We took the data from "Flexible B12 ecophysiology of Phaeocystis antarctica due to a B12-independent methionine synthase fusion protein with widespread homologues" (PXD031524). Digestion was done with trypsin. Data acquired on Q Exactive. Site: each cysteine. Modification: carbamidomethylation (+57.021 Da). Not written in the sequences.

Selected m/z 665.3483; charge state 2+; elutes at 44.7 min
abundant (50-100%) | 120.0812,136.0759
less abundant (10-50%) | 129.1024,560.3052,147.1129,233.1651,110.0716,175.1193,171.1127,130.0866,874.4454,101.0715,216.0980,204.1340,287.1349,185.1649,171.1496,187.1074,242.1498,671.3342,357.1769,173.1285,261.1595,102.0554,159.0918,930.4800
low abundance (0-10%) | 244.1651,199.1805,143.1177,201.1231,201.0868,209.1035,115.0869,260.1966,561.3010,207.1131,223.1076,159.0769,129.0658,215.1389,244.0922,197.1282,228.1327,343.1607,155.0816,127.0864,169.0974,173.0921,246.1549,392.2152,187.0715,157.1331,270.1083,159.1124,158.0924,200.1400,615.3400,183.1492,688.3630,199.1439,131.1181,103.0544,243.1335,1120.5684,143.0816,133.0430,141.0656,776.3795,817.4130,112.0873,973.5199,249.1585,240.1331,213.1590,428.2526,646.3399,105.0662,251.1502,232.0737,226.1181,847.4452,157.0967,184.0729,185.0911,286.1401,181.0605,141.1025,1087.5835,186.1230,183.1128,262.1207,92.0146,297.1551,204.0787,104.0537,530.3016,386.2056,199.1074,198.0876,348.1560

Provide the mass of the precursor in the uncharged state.
Take the m/z, subtract 1.00728, multiply what remains by 2, and you get 1328.682 Da.

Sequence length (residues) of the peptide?
The peptide is 13 residues long.

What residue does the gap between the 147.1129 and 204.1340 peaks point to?
Here the gap is 57.0211, a match for glycine (G) with its residue mass of 57.0215.

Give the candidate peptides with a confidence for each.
{"LGADVWQPASTGK": "very strong"}

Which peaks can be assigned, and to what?
imm(Q) (101.0715) | y1-H2O (129.1024) | y1-NH3 (130.0866) | a2 (143.1177) | y1 (147.1129) | imm(W) (159.0918) | b2 (171.1127) | y2-H2O (186.1230) | y2-NH3 (187.1074) | y2 (204.1340) | b3 (242.1498) | int. GAD (244.0922) | int. ADV (286.1401) | int. QPA (297.1551) | int. GADV (343.1607) | b4 (357.1769) | y4 (392.2152) | y6 (560.3052) | y7-NH3 (671.3342) | y7 (688.3630) | y8 (874.4454) | y9 (973.5199)

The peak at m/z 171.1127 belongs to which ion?
The m/z 171.1127 peak is b2, meaning the first 2 residues (LG), charge 1+.